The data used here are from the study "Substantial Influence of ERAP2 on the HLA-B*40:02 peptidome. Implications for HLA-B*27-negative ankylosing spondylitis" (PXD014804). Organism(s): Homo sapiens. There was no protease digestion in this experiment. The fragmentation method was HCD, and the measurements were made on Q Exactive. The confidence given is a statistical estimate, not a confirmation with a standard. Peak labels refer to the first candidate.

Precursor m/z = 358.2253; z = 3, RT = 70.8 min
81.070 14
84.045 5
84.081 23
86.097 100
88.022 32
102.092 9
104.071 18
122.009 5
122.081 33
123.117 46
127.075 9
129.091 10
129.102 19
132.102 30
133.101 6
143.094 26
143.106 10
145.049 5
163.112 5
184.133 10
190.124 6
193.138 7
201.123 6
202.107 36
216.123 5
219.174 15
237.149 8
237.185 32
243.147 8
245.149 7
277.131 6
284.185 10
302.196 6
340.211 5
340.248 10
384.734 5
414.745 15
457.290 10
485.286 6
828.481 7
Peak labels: 132.102 y1 +L, 828.481 b7, 414.745 b7++, 84.045 immonium E-H2O, 84.081 immonium K-NH3, 86.097 immonium L/I
Candidates:
#1 KETLKIDIL, probability 90%
Modified residues: none
Precursor mass error: +0.1 ppm
Intensity explained: 29%
Bonds covered: 2 of 8
Source protein: Gamma-interferon-inducible protein 16 (IFI16, Q16666)
Protein positions: 299-307
Neutral mass: 1071.654 Da
Order not shown by the fragments: K1-D7